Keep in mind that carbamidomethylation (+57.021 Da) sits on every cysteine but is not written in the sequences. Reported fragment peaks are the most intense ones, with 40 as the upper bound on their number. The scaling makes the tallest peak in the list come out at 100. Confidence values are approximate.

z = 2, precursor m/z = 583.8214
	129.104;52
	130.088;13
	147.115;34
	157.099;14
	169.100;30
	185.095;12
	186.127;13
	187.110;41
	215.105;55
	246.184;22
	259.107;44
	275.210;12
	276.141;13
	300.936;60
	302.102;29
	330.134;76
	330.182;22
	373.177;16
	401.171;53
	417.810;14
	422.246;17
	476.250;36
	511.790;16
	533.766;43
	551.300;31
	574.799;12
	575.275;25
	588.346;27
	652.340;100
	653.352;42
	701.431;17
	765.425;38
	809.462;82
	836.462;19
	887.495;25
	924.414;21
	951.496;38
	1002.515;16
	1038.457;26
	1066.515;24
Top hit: GSNVGVNYTKK
Reliability: 0.99
Modified residues: none; Calculated monoisotopic mass: 1165.6091 Da; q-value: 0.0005; Protein match: Cellulose biosynthesis cyclic di-GMP-binding regulatory protein BcsB (RAK27_11115, A0AAW9K010); Taxon: Carnobacterium maltaromaticum
Assigned peaks: y_7 = 809.462, y_1-H2O = 129.104, b_3 = 259.107, y_1 = 147.115, b_10-H2O = 1002.515, y_9^2 = 511.790, y_1-NH3 = 130.088, y_2 = 275.210
Looks chimeric with: VDDAITEM(ox)KK, 2+, precursor 583.30. Ions: b_2 = 215.105, b_3 = 330.134, b_4 = 401.171, y_3 = 422.246, y_5 = 652.340, y_6 = 765.425, y_7 = 836.462, y_8 = 951.496, y_9 = 1066.515

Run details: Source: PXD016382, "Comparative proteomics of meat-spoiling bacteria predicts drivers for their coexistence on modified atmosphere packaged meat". Recorded for this sample: material: bacterial cells; medium: meat simulation medium; time: exponential growth phase. Protein digestion was performed with trypsin. Note that the data were acquired on Q Exactive HF-X with HCD fragmentation.